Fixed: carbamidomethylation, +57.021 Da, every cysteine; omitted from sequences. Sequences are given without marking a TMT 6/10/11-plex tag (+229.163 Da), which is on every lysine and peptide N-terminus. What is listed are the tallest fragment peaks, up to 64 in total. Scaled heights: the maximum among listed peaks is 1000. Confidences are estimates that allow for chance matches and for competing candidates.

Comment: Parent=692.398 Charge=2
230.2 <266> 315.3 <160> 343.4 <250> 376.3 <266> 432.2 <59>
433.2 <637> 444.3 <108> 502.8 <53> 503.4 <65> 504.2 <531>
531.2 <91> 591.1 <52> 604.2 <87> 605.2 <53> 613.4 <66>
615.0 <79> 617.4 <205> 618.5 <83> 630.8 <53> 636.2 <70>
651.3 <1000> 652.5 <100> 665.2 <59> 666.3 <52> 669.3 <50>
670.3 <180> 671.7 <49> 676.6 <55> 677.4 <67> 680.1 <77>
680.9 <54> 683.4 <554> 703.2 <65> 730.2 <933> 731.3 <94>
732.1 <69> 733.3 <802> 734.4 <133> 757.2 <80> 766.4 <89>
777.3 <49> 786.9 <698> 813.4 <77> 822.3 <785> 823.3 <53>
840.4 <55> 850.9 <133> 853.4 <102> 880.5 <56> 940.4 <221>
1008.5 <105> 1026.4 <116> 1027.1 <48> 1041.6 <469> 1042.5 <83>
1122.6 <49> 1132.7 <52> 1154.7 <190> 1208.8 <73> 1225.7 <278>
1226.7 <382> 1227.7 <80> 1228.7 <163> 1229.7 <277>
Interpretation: LTSSDFQK
Est. probability: 0.99
Mods: only the fixed ones
Share of listed intensity explained: 42%
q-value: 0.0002
Precursor neutral mass: 1382.781 Da
Fragment ions: y3 (651.3) | b5 (733.3) | p-H2O(2+) (683.4) | y2 (504.2) | y7 (1041.6) | y1 (376.3) | b1 (343.4) | y6 (940.4) | a1 (315.3) | b5+i (734.4) | b2 (444.3) | b7 (1008.5) | y5 (853.4) | y3+i (652.5) | b3 (531.2) | y4 (766.4) | y7+i (1042.5) | a3 (503.4) | b6 (880.5)

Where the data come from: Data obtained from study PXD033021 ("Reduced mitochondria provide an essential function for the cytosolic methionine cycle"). Organism of origin: Paratrimastix pyriformis. Sample conditions: material: cells; tmt channels: differential centrifugation subcellular fractions (LOPIT). Digestion of the proteins employed trypsin. MS instrument: Orbitrap Fusion | fragmentation: CID. Low-resolution MS/MS; allow 0.5 m/z on fragment masses.